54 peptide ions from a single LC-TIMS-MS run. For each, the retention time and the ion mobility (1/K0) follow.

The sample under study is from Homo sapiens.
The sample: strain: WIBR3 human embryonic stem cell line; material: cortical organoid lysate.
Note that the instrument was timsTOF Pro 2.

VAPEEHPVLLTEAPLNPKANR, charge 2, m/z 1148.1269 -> 1/K0 1.198, RT 43.3 min
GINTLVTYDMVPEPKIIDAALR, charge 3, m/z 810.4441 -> 1/K0 0.916, RT 79.1 min
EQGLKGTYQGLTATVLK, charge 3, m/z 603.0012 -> 1/K0 0.870, RT 50.0 min
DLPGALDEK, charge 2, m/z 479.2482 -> 1/K0 0.764, RT 31.9 min
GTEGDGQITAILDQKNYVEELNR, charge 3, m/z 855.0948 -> 1/K0 0.937, RT 61.8 min
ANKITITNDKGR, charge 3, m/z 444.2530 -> 1/K0 0.736, RT 4.1 min
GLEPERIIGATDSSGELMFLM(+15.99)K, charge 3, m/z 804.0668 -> 1/K0 0.907, RT 69.6 min
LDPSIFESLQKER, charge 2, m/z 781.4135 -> 1/K0 1.047, RT 54.6 min
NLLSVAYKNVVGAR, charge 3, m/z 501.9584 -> 1/K0 0.789, RT 55.4 min
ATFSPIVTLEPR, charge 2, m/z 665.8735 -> 1/K0 0.979, RT 58.0 min
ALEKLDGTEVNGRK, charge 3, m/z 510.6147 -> 1/K0 0.796, RT 13.9 min
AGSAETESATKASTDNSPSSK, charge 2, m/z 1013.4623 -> 1/K0 1.166, RT 7.6 min
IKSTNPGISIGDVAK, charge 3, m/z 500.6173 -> 1/K0 0.708, RT 33.3 min
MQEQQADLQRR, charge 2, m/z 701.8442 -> 1/K0 0.951, RT 8.6 min
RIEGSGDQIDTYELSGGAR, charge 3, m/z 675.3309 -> 1/K0 0.894, RT 36.1 min
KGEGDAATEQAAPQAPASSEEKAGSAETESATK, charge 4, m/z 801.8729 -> 1/K0 0.985, RT 20.4 min
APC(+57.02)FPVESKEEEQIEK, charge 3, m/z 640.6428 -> 1/K0 0.862, RT 36.2 min
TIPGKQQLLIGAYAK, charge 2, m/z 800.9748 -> 1/K0 1.046, RT 42.0 min
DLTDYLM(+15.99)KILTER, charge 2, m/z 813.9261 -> 1/K0 1.057, RT 85.4 min
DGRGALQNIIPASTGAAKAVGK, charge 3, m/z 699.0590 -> 1/K0 0.952, RT 45.1 min
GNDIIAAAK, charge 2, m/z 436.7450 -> 1/K0 0.751, RT 17.6 min
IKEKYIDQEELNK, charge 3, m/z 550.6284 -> 1/K0 0.789, RT 22.1 min
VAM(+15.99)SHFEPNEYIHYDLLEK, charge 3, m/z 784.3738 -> 1/K0 1.012, RT 55.5 min
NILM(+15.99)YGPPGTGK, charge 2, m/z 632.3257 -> 1/K0 0.902, RT 39.3 min
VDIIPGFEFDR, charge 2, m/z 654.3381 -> 1/K0 0.902, RT 69.4 min
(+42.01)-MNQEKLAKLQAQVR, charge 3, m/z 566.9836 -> 1/K0 0.868, RT 39.3 min
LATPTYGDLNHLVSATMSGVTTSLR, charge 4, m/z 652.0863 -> 1/K0 0.912, RT 83.5 min
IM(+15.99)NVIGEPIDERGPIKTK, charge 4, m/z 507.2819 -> 1/K0 0.774, RT 37.8 min
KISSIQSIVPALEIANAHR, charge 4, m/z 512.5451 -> 1/K0 0.792, RT 59.9 min
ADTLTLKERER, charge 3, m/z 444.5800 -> 1/K0 0.736, RT 9.9 min
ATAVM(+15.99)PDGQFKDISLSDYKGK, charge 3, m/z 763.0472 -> 1/K0 0.964, RT 42.7 min
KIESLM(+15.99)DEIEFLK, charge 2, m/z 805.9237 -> 1/K0 1.057, RT 60.2 min
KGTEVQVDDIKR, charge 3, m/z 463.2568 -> 1/K0 0.746, RT 12.0 min
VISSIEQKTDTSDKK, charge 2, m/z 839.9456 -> 1/K0 1.055, RT 9.7 min
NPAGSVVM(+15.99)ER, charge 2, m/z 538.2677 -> 1/K0 0.828, RT 12.3 min
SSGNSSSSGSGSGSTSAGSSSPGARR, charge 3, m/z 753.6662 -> 1/K0 0.855, RT 3.6 min
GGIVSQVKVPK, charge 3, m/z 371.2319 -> 1/K0 0.701, RT 25.3 min
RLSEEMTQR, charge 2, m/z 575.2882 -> 1/K0 0.855, RT 8.8 min
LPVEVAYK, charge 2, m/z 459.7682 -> 1/K0 0.803, RT 33.6 min
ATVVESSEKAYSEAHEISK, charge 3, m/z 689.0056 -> 1/K0 0.909, RT 31.7 min
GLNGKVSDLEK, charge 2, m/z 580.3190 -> 1/K0 0.900, RT 16.6 min
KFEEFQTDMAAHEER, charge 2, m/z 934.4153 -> 1/K0 1.046, RT 29.6 min
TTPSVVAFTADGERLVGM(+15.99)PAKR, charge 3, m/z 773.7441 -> 1/K0 0.979, RT 51.1 min
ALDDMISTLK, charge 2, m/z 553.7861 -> 1/K0 0.847, RT 54.4 min
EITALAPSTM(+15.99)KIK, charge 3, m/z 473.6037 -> 1/K0 0.798, RT 29.5 min
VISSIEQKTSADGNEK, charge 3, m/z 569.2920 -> 1/K0 0.831, RT 14.1 min
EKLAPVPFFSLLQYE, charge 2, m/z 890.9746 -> 1/K0 1.056, RT 96.4 min
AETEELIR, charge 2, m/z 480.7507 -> 1/K0 0.797, RT 21.0 min
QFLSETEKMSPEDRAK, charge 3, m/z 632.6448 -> 1/K0 0.874, RT 26.5 min
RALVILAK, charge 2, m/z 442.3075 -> 1/K0 0.818, RT 23.2 min
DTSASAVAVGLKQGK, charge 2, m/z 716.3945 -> 1/K0 1.020, RT 24.5 min
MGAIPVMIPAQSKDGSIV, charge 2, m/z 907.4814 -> 1/K0 1.076, RT 67.2 min
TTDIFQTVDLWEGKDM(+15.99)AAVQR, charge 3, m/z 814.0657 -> 1/K0 0.916, RT 67.1 min
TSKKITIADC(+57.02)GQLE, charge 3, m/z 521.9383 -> 1/K0 0.746, RT 27.3 min